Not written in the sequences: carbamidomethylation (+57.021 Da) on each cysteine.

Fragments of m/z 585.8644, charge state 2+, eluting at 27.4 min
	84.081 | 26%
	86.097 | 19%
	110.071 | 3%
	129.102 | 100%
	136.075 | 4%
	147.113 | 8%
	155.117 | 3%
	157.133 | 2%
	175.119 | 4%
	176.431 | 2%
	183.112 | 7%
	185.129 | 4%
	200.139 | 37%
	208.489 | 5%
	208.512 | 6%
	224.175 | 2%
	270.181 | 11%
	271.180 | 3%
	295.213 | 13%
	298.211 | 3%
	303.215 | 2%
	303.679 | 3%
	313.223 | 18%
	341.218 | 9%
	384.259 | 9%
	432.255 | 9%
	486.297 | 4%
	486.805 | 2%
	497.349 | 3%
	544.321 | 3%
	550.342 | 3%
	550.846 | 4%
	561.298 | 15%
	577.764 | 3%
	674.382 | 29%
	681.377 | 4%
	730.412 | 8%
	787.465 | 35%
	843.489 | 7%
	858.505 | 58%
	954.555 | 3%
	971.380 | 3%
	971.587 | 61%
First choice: AKLALIEREK (confidence 99%)
Elemental formula: C52H95N15O15
Residues the ladder does not order: R8-E9
Fragment ions: 147.113 y1 | 432.255 y3 | 561.298 y4 | 674.382 y5 | 787.465 y6 | 858.505 y7 | 971.587 y8 | 486.297 y8 2+ | 550.342 y9 2+ | 200.139 b2 | 313.223 b3 | 384.259 b4 | 497.349 b5 | 129.102 y1-H2O | 954.555 y8-NH3 | 183.112 b2-NH3 | 295.213 b3-H2O | 157.133 LA-CO internal | 185.129 LA internal | 298.211 LAL internal | 84.081 immonium K-NH3 | 86.097 immonium L/I | 550.846 y9 2+ 13C

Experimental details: The sample analysed here came from Burkholderia sp. H5.7(2011). Experimental condition: strain: SRS-46; genome: SAMN08567954; material: cells; treatment: untreated (no uranium); dose: 0 µM uranium; time: 1 day; medium: 4 M medium with 0.04% yeast extract. The peptides result from digestion with trypsin. Acquisition instrument: Q Exactive.